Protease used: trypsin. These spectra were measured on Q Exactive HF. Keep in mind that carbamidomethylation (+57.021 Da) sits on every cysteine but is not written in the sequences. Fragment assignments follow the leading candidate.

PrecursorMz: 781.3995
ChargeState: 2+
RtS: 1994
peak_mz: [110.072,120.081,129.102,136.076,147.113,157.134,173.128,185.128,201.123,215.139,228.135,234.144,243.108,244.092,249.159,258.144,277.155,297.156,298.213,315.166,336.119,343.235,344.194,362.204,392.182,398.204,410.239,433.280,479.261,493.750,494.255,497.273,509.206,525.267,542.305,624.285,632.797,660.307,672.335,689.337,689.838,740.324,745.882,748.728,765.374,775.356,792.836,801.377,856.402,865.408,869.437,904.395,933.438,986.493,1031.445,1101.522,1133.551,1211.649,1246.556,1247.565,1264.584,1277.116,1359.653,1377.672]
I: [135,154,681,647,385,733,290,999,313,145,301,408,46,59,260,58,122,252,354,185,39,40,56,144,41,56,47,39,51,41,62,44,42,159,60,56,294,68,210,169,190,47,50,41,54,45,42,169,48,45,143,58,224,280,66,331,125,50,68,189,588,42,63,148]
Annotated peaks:
- Imm-F, 120.081
- y1-H2O, 129.102
- Imm-Y, 136.076
- y1, 147.113
- a2, 157.134
- b2, 185.128
- y2, 234.144
- internal IY-CO, 249.159
- internal KE, 258.144
- internal IY, 277.155
- internal GKE-H2O, 297.156
- b3, 298.213
- internal GKE, 315.166
- internal YDG, 336.119
- y3-H2O, 344.194
- y3, 362.204
- internal IYD, 392.182
- y8^2, 493.750
- y4, 525.267
- y10-NH3^2, 624.285
- y10^2, 632.797
- y5, 672.335
- y11^2, 689.337
- y11^2+i, 689.838
- y12^2, 745.882
- y6, 801.377
- y8, 986.493
- y9, 1101.522
- y10-NH3, 1247.565
- y10, 1264.584
- y11-H2O, 1359.653
- y11, 1377.672
Top candidate: ALIYDGKEFYQSK
Conf.: near certain, 99%
Theoretical neutral mass: 1560.7824 Da; Mass error: +1.3 ppm; Matched intensity: 74%; Bonds covered: 11 of 12; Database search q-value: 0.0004; Measured neutral mass: 1560.784 Da; Order not fixed by the main ion series: G6-K7